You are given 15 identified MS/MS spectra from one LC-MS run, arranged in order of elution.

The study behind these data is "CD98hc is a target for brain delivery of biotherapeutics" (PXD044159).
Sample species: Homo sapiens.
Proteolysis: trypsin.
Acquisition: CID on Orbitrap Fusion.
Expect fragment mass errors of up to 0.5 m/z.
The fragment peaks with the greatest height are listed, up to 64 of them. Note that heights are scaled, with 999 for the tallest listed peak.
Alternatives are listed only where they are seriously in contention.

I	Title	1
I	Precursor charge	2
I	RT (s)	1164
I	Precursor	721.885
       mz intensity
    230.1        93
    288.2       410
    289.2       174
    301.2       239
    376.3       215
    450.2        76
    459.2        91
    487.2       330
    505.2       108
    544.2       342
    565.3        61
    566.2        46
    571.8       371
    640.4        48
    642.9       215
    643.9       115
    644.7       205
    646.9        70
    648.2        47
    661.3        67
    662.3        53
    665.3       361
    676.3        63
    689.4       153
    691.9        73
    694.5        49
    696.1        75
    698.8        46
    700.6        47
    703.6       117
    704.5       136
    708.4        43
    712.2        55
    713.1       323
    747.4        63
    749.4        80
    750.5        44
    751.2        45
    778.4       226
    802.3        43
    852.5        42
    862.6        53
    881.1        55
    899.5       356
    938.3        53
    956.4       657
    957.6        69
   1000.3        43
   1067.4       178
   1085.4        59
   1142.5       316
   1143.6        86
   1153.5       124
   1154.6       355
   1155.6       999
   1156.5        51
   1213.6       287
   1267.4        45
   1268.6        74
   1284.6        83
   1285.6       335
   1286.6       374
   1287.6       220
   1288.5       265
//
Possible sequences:
1. (tmt)-AWGPHC(cam)EK(tmt) 0.99
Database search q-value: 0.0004 | Organism: Homo sapiens | Order taken from the database: none
Interpreted peaks: 301.2 [b1+]; 376.3 [y1+]; 450.2 [y5++]; 459.2 [a2+]; 487.2 [b2+]; 505.2 [y2+]; 544.2 [b3+]; 571.8 [y7++]; 665.3 [y3+]; 713.1 [precursor-H2O++]; 778.4 [b5+]; 802.3 [y4+]; 899.5 [y5+]; 938.3 [b6+]; 956.4 [y6+]; 1067.4 [b7+]; 1142.5 [y7+]; 1143.6 [y7+ isotope]

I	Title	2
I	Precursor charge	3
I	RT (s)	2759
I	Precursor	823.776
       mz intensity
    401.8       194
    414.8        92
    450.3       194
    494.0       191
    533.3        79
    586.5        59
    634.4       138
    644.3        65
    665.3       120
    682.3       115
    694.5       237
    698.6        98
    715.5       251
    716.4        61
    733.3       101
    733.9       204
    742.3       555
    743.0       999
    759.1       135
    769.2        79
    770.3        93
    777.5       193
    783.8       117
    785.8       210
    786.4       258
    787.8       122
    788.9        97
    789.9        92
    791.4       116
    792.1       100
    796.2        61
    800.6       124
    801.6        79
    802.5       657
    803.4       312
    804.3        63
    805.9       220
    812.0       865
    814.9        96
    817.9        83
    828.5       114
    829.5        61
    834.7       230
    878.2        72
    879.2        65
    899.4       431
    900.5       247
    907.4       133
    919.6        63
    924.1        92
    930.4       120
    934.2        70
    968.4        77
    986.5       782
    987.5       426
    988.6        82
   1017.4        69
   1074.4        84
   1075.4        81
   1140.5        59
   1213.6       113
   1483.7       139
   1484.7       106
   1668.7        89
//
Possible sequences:
1. (tmt)-AASGGAALASPGPGTGSGAPAGSGGK(tmt) 0.90
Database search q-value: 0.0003 | Organism: Homo sapiens | Order taken from the database: A1-A6, P11-G12, P13-T15, G18-A19, P20-A21, G22-K26
Interpreted peaks: 401.8 [y7++]; 414.8 [b8++]; 450.3 [b9++]; 494.0 [b10++]; 634.4 [y5+]; 644.3 [b6+]; 665.3 [y14++]; 698.6 [b15++]; 715.5 [b7+]; 716.4 [b7+ isotope]; 742.3 [y16++]; 770.3 [b17++]; 786.4 [y17++]; 802.5 [y7+]; 803.4 [y7+ isotope]; 817.9 [precursor-H2O+++]; 828.5 [b8+]; 829.5 [b8+ isotope]; 834.7 [b19++]; 878.2 [y19++]; 899.4 [b9+]; 900.5 [b9+ isotope]; 930.4 [y9+]; 986.5 [b10+]; 987.5 [b10+ isotope]; 1017.4 [y10+]; 1074.4 [y11+]; 1140.5 [b12+]; 1483.7 [y16+]; 1484.7 [y16+ isotope]

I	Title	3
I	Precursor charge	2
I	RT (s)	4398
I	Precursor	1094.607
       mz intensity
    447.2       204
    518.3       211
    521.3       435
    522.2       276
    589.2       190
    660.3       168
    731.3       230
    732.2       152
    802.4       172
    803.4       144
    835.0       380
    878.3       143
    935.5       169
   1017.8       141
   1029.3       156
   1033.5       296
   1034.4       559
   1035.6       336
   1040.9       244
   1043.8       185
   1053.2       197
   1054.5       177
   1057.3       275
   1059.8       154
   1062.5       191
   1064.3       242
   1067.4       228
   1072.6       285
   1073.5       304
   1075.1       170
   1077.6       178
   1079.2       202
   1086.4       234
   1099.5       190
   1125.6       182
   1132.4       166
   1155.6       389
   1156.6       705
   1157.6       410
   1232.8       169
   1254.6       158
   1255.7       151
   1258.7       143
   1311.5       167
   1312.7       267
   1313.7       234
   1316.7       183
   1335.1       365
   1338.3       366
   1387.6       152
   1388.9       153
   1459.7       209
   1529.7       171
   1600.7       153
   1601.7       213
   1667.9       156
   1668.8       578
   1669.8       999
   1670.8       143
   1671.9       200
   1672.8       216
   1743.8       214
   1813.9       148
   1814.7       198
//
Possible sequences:
1. (tmt)-AGYPTGTGVGPQAAAAAAAK(tmt) 0.99
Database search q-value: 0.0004 | Organism: Homo sapiens | Order taken from the database: A1-Y3, P4-T7, G10-A13, A19-K20
Interpreted peaks: 447.2 [y2+]; 518.3 [y3+]; 521.3 [b3+]; 589.2 [y4+]; 660.3 [y5+]; 731.3 [y6+]; 802.4 [y7+]; 1033.5 [b9+]; 1072.6 [b10-H2O+]; 1086.4 [precursor-NH3++]; 1155.6 [y11+]; 1254.6 [y12+]; 1255.7 [y12+ isotope]; 1311.5 [y13+]; 1667.9 [y17+]; 1813.9 [y18-NH3+]; 1814.7 [y18-NH3+ isotope]

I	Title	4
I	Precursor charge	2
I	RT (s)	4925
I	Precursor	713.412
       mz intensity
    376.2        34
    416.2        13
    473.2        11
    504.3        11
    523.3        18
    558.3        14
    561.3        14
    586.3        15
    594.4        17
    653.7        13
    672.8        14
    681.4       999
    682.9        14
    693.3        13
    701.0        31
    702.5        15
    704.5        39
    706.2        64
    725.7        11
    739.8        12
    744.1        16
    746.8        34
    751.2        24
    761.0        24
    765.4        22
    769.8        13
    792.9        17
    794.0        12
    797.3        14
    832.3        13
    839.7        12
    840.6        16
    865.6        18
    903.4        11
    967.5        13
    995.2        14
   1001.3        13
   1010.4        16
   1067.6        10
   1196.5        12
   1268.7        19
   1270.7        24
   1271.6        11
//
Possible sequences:
1. (tmt)-ENIM(ox)VAFK(tmt) 0.90
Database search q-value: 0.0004 | Organism: Homo sapiens | Order taken from the database: E1-F7
Interpreted peaks: 376.2 [y1+]; 704.5 [precursor-H2O++]

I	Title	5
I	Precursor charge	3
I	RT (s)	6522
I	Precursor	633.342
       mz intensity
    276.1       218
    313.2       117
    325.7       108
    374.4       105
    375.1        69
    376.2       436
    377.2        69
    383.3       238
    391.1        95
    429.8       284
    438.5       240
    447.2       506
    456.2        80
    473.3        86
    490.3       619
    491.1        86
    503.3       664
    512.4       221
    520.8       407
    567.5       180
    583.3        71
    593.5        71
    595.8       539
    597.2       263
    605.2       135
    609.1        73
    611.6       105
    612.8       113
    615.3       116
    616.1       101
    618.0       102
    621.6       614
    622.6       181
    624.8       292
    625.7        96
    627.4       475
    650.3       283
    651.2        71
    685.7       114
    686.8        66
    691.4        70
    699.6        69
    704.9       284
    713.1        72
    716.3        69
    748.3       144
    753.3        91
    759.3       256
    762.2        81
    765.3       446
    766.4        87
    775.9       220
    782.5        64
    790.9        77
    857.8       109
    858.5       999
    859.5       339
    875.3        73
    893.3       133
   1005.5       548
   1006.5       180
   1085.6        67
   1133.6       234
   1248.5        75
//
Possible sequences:
1. (tmt)-ILTSDVFQDC(cam)NK(tmt) 0.99
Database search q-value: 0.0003 | Organism: Homo sapiens | Order taken from the database: I1-L2, T3-D5
Interpreted peaks: 325.7 [y3++]; 376.2 [y1+]; 377.2 [y1+ isotope]; 383.3 [y4++]; 429.8 [b6++]; 447.2 [y5++]; 456.2 [b2+]; 473.3 [y2-NH3+]; 490.3 [y2+]; 491.1 [y2+ isotope]; 503.3 [b7++]; 520.8 [y6++]; 567.5 [b8++]; 624.8 [b9++]; 627.4 [precursor-H2O+++]; 650.3 [y3+]; 651.2 [y3+ isotope]; 704.9 [b10++]; 748.3 [y4-NH3+]; 759.3 [b5+]; 762.2 [b11++]; 765.3 [y4+]; 766.4 [y4+ isotope]; 858.5 [b6+]; 859.5 [b6+ isotope]; 875.3 [y5-H2O+]; 893.3 [y5+]; 1005.5 [b7+]; 1006.5 [b7+ isotope]; 1133.6 [b8+]; 1248.5 [b9+]

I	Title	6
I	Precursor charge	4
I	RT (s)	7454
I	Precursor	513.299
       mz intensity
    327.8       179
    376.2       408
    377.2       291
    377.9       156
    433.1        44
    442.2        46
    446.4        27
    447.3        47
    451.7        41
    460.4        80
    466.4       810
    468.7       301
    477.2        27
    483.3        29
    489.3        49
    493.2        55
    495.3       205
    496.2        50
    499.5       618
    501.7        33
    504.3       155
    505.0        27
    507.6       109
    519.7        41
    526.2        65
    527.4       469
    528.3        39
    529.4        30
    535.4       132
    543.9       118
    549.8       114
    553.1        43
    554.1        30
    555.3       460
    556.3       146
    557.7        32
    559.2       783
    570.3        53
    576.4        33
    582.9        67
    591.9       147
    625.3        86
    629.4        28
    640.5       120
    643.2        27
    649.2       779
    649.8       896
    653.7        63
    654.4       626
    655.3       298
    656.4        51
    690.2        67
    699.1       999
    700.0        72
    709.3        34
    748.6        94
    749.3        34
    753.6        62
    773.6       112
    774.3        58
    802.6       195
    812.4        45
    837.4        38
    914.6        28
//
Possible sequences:
1. (tmt)-VLLVVDEPHADWAK(tmt) 0.99
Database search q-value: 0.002 | Organism: Homo sapiens | Order taken from the database: V1-L2, E7-D11
Interpreted peaks: 376.2 [y1+]; 442.2 [b2+]; 447.3 [y2+]; 466.4 [y10+++]; 499.5 [b7++ or y11+++]; 527.4 [y7++ or a3+]; 555.3 [b3+]; 556.3 [b3+ isotope]; 591.9 [y8++]; 640.5 [y9-H2O++]; 649.8 [y9++]; 654.4 [b4+]; 655.3 [b4+ isotope]; 699.1 [y10++]; 709.3 [b11++]; 748.6 [y11++ or y4+]; 753.6 [b5+]; 802.6 [b12++]

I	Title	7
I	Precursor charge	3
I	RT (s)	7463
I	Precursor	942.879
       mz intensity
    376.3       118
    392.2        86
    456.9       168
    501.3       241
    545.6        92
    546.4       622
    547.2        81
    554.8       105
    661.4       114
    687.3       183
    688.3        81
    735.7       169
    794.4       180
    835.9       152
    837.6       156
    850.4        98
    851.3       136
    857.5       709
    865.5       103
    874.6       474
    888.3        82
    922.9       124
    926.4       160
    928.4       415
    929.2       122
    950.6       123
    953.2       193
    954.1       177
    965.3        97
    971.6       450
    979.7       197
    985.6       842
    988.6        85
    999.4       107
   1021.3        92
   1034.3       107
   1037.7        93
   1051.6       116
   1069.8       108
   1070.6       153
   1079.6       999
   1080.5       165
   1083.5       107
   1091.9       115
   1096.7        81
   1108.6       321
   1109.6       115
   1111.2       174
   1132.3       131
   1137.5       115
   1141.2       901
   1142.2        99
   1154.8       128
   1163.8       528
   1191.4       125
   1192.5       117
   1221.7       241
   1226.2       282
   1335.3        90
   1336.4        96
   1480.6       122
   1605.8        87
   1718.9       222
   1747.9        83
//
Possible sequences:
1. (tmt)-GTLPPAALEPQTTVIHNPVDGIK(tmt) 0.99
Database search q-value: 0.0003 | Organism: Homo sapiens | Order taken from the database: G1-L3, P4-A7, P10-V14, G21-I22
Interpreted peaks: 376.3 [y1+]; 501.3 [b3+]; 546.4 [y3+]; 547.2 [y3+ isotope]; 554.8 [y8++]; 661.4 [y4+]; 794.4 [b14-H2O++]; 837.6 [b7+]; 857.5 [y6+]; 865.5 [y14-H2O++]; 874.6 [y14++]; 928.4 [b16++]; 950.6 [b8+]; 971.6 [y7+]; 985.6 [b17++]; 1034.3 [b18++]; 1051.6 [a9+]; 1079.6 [b9+]; 1080.5 [b9+ isotope]; 1083.5 [b19++]; 1108.6 [y8+]; 1109.6 [y8+ isotope]; 1132.3 [b20-H2O++]; 1141.2 [b20++]; 1154.8 [y20-H2O++]; 1163.8 [y20++]; 1221.7 [y9+]; 1226.2 [b22++]; 1605.8 [b14+]; 1718.9 [b15+]; 1747.9 [y14+]

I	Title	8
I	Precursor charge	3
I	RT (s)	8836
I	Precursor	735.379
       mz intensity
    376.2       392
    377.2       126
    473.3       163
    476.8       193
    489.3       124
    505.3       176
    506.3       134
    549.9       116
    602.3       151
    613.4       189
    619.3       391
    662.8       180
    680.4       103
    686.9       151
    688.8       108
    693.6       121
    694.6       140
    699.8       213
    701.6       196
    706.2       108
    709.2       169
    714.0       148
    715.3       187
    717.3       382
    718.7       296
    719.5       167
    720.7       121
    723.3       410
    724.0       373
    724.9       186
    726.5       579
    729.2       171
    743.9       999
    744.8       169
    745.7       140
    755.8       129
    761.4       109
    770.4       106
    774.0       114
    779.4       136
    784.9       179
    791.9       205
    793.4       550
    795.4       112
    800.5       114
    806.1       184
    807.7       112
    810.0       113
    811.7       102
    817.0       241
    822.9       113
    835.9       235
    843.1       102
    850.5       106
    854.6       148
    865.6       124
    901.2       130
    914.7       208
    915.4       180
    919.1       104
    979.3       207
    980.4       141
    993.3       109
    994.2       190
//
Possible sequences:
1. (tmt)-NGFEQFC(cam)INFVNEK(tmt) 0.90
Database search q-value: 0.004 | Order taken from the database: N1-I8
Interpreted peaks: 376.2 [y1+]; 377.2 [y1+ isotope]; 505.3 [y2+]; 613.4 [b8++]; 619.3 [y3+]; 743.9 [b10++]; 793.4 [b11++]; 850.5 [b12++]; 865.6 [y5+]; 979.3 [y6+]; 980.4 [y6+ isotope]

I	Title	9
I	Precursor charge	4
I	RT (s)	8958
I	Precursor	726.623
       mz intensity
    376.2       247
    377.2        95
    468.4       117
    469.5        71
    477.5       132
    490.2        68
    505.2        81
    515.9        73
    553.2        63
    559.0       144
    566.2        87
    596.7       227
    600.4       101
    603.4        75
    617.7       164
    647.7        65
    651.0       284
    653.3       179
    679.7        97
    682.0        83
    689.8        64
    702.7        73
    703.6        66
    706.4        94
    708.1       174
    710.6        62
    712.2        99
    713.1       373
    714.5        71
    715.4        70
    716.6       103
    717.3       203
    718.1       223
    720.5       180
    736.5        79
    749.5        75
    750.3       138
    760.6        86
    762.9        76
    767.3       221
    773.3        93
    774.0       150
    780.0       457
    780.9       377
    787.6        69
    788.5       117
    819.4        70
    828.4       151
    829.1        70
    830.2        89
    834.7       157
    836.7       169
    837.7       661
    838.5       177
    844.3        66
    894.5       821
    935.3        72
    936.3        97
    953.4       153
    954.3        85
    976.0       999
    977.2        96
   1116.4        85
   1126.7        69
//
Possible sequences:
1. (tmt)-NIITHAPNLDNIELYWNSYNNR 0.90
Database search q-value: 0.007 | Organism: Homo sapiens | Order taken from the database: N1-N11, I12-E13, Y19-R22
Interpreted peaks: 559.0 [y8++]; 566.2 [y4+]; 653.3 [y5+]; 708.1 [b11-H2O++]; 717.3 [b11++]; 736.5 [y11++]; 750.3 [y6-NH3+]; 767.3 [y6+]; 829.1 [b13-H2O++]; 837.7 [b13++]; 894.5 [b14++]; 935.3 [y7-H2O+]; 936.3 [y7-NH3+]; 953.4 [y7+]; 954.3 [y7+ isotope]; 976.0 [b15++]; 1116.4 [y8+]

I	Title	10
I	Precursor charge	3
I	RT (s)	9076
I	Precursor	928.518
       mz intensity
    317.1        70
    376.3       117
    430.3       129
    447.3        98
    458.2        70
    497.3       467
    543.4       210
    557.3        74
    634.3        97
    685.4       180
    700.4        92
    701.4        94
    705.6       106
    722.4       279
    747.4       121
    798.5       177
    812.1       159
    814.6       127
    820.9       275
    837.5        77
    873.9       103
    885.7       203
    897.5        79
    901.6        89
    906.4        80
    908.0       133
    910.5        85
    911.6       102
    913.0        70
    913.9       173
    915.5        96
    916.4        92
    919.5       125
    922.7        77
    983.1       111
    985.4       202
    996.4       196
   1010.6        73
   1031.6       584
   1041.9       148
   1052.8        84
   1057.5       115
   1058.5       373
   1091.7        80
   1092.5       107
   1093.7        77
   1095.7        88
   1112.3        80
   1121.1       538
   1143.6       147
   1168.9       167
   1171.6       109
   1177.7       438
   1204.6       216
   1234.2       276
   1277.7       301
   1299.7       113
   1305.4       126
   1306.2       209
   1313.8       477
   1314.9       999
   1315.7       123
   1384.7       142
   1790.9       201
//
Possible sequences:
1. (tmt)-SILGTLTVEQIYQDRDQFAK(tmt) 0.99
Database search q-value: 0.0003 | Organism: Homo sapiens | Order taken from the database: Q10-I11, Y12-D14
Interpreted peaks: 317.1 [b1+]; 376.3 [y1+]; 430.3 [b2+]; 447.3 [y2+]; 458.2 [b7++]; 497.3 [y6++]; 543.4 [b3+]; 700.4 [y9++]; 701.4 [b5+]; 722.4 [y4+]; 814.6 [b6+]; 820.9 [y11++]; 837.5 [y5+]; 885.7 [y12++]; 897.5 [b7-H2O+]; 915.5 [b7+]; 922.7 [precursor-H2O+++]; 985.4 [y14++]; 996.4 [b8-H2O+]; 1031.6 [b16++]; 1041.9 [y15++]; 1092.5 [y16++]; 1095.7 [b17++]; 1121.1 [y17++]; 1143.6 [b9+]; 1177.7 [y18++]; 1204.6 [b19++]; 1234.2 [y19++]; 1384.7 [b11+]; 1790.9 [b14+]

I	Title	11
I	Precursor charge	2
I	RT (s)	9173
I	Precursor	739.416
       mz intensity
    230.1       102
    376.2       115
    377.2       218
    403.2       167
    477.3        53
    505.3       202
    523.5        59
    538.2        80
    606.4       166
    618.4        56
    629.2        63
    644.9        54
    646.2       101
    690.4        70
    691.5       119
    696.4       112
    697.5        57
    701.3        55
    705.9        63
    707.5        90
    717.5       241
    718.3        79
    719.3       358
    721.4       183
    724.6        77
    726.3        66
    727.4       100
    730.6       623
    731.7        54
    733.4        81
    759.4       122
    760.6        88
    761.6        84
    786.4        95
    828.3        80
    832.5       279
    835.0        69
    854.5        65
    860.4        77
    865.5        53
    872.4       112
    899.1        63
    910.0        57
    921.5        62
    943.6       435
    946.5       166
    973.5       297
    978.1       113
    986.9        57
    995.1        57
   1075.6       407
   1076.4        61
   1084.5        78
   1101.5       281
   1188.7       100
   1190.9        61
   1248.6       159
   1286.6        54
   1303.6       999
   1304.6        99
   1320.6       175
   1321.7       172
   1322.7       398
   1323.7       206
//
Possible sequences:
1. (tmt)-FQTLLNELDR 0.99
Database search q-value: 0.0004 | Organism: Homo sapiens | Order taken from the database: none
Interpreted peaks: 377.2 [b1+]; 403.2 [y3+]; 477.3 [a2+]; 505.3 [b2+]; 606.4 [b3+]; 629.2 [y5-NH3+]; 646.2 [y5+]; 691.5 [a4+]; 701.3 [b4-H2O+]; 719.3 [b4+]; 730.6 [precursor-H2O++]; 759.4 [y6+]; 832.5 [b5+]; 854.5 [y7-H2O+]; 872.4 [y7+]; 946.5 [b6+]; 973.5 [y8+]; 1075.6 [b7+]; 1076.4 [b7+ isotope]; 1084.5 [y9-NH3+]; 1101.5 [y9+]; 1188.7 [b8+]; 1286.6 [b9-NH3+]; 1303.6 [b9+]; 1304.6 [b9+ isotope]

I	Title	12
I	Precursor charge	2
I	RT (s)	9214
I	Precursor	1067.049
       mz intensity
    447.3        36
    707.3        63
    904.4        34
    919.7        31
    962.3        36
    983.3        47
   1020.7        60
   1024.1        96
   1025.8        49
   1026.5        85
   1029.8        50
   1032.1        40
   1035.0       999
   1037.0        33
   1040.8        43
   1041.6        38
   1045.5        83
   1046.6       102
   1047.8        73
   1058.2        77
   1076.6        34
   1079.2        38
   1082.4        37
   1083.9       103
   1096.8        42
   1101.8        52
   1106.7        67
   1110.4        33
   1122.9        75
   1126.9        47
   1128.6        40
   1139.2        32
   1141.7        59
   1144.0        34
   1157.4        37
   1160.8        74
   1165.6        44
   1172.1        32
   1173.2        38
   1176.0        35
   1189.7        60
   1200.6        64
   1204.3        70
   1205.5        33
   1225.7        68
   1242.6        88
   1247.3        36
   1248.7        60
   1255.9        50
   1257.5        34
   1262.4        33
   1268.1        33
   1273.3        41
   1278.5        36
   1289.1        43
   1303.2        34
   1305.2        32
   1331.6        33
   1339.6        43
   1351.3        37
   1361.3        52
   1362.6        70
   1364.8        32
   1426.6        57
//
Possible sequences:
1. (tmt)-SLSLC(cam)NM(ox)FLDEMAK(tmt) 0.90
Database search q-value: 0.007 | Organism: Homo sapiens | Order taken from the database: S1-N6, M7-D10, E11-M12, A13-K14
Interpreted peaks: 447.3 [y2+]; 707.3 [y4+]; 904.4 [b6+]; 1426.6 [b10+]

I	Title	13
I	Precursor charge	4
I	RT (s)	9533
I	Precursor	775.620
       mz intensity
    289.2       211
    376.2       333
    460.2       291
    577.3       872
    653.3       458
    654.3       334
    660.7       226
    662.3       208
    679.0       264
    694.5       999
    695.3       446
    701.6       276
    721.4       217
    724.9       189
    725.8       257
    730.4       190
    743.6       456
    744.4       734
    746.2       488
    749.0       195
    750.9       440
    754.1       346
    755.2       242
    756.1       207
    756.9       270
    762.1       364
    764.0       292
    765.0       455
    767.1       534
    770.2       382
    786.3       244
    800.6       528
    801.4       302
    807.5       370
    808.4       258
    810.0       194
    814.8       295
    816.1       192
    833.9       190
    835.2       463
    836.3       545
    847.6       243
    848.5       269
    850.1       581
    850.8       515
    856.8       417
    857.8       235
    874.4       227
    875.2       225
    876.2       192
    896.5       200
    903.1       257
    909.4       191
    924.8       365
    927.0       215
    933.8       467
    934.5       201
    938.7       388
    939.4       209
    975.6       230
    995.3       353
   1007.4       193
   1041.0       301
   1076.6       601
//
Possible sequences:
1. (tmt)-YLFPGEC(cam)QYVLVQDYC(cam)GSNPGTFR 0.90
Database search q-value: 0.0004 | Organism: Homo sapiens | Order taken from the database: Y1-F3, P4-Q8, V10-L11, Q13-Y15, G17-N19, P20-R24
Interpreted peaks: 289.2 [y5++]; 577.3 [y5+]; 653.3 [b3+]; 701.6 [y12++]; 750.9 [y13++]; 807.5 [y14++ or b5+]; 835.2 [y8+]; 850.1 [b12++]; 856.8 [y15++]; 938.7 [y16++]; 995.3 [y9+]

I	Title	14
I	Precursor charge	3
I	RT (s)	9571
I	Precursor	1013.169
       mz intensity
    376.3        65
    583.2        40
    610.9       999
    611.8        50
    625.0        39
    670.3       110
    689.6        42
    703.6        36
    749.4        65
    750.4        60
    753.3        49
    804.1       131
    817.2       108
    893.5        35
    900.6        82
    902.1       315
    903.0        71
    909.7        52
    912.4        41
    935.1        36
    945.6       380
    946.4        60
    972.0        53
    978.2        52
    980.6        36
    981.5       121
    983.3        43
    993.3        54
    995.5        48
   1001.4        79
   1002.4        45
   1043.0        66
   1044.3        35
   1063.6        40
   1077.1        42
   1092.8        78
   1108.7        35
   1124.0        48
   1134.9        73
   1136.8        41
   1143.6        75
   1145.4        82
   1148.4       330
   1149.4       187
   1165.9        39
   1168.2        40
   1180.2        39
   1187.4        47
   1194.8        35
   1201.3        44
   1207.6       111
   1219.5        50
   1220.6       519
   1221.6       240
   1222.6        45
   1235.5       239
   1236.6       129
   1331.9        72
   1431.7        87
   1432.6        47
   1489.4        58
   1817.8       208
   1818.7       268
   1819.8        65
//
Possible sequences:
1. (ac)-MNHTVQTFFSPVNSGQPPNYEMLK(tmt) 0.99
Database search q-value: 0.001 | Order taken from the database: M1-Q6, T7-F8, P11-V12, N13-S14, G15-Q16, P17-N19, E21-L23
Interpreted peaks: 376.3 [y1+]; 610.9 [y8++]; 749.4 [y4+]; 753.3 [b6+]; 804.1 [y12++]; 817.2 [b14++]; 900.6 [b16-H2O++]; 902.1 [y14++]; 912.4 [y5+]; 945.6 [y15++]; 1001.4 [b8+]; 1002.4 [b8+ isotope]; 1063.6 [b19++]; 1145.4 [b20++]; 1148.4 [b9+]; 1149.4 [b9+ isotope]; 1207.6 [y19++ or a10+]; 1220.6 [y8+]; 1221.6 [y8+ isotope]; 1235.5 [b10+]; 1236.6 [b10+ isotope]; 1431.7 [b12+]; 1817.8 [b16+]; 1818.7 [b16+ isotope]

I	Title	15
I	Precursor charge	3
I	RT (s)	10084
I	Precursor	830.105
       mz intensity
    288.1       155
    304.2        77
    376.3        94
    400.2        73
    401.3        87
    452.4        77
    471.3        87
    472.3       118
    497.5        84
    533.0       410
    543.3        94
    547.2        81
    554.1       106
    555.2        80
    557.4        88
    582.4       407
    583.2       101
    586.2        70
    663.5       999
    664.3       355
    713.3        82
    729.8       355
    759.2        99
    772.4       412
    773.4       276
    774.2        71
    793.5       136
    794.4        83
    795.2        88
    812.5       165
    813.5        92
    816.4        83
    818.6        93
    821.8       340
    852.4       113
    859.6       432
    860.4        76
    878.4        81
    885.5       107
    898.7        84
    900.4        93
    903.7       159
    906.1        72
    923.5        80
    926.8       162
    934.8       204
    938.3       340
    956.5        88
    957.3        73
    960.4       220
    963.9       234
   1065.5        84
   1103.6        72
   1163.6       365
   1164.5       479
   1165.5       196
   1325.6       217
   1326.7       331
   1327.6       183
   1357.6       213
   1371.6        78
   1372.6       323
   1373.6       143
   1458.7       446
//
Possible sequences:
1. (tmt)-ANASIC(cam)FAVPDPLMPDPSK(tmt) 0.90
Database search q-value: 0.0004 | Organism: Homo sapiens | Order taken from the database: A1-C6, P10-D11, P12-L13, P15-S18
Interpreted peaks: 376.3 [y1+]; 452.4 [y6++]; 497.5 [b7++]; 533.0 [b8++]; 543.3 [y3-NH3+]; 557.4 [y8++]; 582.4 [b9++]; 663.5 [y10++]; 713.3 [y11++]; 772.4 [y5+]; 793.5 [b13++]; 821.8 [y13++]; 885.5 [y6-H2O+]; 1163.6 [b9+]; 1325.6 [y10+]; 1357.6 [b11-H2O+]